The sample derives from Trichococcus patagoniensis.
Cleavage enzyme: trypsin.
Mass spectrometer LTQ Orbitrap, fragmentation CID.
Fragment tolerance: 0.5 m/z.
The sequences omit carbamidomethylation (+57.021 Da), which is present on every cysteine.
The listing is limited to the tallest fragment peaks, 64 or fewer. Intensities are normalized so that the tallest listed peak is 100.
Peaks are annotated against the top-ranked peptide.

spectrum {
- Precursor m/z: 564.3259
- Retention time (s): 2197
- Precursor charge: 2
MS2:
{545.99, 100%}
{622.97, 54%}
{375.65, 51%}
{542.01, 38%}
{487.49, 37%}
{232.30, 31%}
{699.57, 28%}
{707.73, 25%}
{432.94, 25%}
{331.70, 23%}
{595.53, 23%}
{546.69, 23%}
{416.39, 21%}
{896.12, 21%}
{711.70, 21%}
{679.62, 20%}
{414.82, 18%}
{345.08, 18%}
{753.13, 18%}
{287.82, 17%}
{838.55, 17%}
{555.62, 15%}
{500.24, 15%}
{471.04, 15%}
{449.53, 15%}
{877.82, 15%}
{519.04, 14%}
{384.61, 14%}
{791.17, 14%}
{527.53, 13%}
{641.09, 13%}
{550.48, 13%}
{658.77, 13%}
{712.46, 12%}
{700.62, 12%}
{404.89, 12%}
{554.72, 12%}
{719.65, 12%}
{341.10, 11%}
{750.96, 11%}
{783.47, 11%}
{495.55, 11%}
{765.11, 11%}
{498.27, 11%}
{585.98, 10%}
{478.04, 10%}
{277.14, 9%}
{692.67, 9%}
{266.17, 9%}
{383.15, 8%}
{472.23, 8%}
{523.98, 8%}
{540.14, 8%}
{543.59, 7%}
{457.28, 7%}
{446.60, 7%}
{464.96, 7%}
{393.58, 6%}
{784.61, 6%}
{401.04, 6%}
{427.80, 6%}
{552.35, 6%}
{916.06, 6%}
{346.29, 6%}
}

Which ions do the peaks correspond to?
232.30 → y2 +GR
416.39 → y4 +AI
487.49 → y5 +A
699.57 → y7 +LV
783.47 → b8
555.62 → precursor-H2O++
700.62 → y7 isotope
784.61 → b8 isotope

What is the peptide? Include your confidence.
EADILVAAIGR, 0.99

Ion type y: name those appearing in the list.
y2, y4, y5 and y7.

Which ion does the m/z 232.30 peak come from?
You are looking at y2 at m/z 232.30, which corresponds to the last 2 residues (GR), charge 1+.

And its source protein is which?
Bifunctional protein FolD (folD, A0A2T5IKH1), residues 201 to 211.